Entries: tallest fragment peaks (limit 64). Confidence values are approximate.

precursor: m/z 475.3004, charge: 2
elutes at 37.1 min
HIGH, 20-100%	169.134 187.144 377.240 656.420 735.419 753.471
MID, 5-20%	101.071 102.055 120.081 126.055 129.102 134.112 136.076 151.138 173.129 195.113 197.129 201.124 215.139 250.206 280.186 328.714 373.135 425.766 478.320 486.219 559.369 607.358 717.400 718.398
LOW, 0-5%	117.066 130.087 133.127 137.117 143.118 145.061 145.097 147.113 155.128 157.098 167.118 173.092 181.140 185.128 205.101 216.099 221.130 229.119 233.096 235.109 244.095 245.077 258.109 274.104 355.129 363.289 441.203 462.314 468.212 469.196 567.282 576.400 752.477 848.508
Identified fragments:
m/z 181.140: y1 +R(+6)
m/z 462.314: y4 +PIA
m/z 559.369: y5 +P
m/z 280.186: y5^2+
m/z 656.420: y6 +P
m/z 328.714: y6^2+
m/z 753.471: y7 +P
m/z 377.240: y7^2+
m/z 425.766: y8^2+ +P
m/z 197.129: b2 +VP
m/z 169.134: a2
Peptide call: VPPPPPIAR(+6) [very strong]
PTMs: a heavy SILAC label on R9; Formula: C39[13C]6H74N12O10; Mass error: +1.1 ppm; Bonds covered: 6 of 8; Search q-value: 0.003; Protein's organism: Homo sapiens; Neutral mass: 948.586 Da; Stretches of unproven order: P6-A8

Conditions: The material is from Homo sapiens. Sample conditions: strain: HAP1; material: cells; dose: 5 µM; time: 4 hours; extract: diGly (ubiquitin remnant) peptide enrichment. The peptides come from proteins digested with trypsin. The instrument was Q Exactive Plus, and the fragmentation method was HCD.